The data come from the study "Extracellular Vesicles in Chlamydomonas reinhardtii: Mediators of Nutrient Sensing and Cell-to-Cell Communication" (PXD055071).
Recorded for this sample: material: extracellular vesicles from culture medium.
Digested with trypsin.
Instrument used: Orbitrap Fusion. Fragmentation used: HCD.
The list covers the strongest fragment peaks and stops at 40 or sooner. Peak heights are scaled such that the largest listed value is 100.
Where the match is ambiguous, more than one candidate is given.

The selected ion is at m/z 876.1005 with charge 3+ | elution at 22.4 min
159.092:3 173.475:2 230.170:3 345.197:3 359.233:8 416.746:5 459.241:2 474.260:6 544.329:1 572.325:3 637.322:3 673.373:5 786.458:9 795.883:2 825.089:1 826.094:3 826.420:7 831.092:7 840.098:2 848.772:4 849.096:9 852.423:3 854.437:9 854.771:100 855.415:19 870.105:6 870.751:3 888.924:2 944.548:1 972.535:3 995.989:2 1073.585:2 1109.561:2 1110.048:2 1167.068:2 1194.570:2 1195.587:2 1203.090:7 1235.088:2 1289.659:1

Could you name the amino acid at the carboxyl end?
Alanine [A].

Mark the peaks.
y4++ = 359.233 | y5++ +D = 416.746 | y6++ +D = 474.260 | b1+ +(tmt)-D = 345.197 | b2+ +N = 459.241 | b3+ +L = 572.325 | b4+ +T = 673.373 | b5+ +L = 786.458 | b6+ +W = 972.535 | b7+ +T = 1073.585 | b9+ +SE = 1289.659 | a3+ = 544.329 | a6+ = 944.548 | p-CH4SO+++ = 854.771 | p-H2O+++ = 870.105 | imm W = 159.092 | intact tag = 230.170

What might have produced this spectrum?
(tmt)-DNLTLWTSEM(ox)QDDDK(tmt)NRA, probability 99%